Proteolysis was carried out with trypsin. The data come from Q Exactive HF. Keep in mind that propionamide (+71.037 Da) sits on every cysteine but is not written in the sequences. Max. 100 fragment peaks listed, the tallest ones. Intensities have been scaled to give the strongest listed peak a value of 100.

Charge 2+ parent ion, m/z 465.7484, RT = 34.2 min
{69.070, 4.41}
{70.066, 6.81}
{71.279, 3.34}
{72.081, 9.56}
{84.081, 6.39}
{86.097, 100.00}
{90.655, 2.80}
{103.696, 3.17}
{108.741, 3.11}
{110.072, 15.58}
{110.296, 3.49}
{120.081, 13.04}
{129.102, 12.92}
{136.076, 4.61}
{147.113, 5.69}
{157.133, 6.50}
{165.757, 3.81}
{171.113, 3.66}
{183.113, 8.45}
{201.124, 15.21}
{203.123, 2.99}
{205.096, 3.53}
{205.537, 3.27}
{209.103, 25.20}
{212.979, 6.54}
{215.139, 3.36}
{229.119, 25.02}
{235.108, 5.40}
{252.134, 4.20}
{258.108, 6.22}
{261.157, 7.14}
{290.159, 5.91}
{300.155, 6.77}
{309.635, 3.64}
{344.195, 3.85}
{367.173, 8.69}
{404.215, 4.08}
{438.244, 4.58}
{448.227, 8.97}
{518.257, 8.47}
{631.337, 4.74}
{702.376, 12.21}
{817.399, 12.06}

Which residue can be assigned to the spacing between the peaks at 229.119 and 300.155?
The residue matching the gap of 71.036 is alanine (A), residue mass 71.037.

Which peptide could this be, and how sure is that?
IDALNE[Methyl]NK - fairly high, 90%

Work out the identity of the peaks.
84.081	immonium K-NH3
86.097	immonium L/I
129.102	y1-H2O
147.113	y1
201.124	a2
229.119	b2
258.108	internal NE[Methyl]
261.157	y2
300.155	b3
404.215	y3
518.257	y4
631.337	y5
702.376	y6
817.399	y7

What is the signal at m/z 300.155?
The peak at m/z 300.155 belongs to b3, i.e. the first 3 residues (IDA), charge 1+.

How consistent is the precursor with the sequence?
Calc. m/z 465.7482, error +0.5 ppm.

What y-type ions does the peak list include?
y1, y2, y3, y4, y5, y6 and y7.

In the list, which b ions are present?
b2 and b3.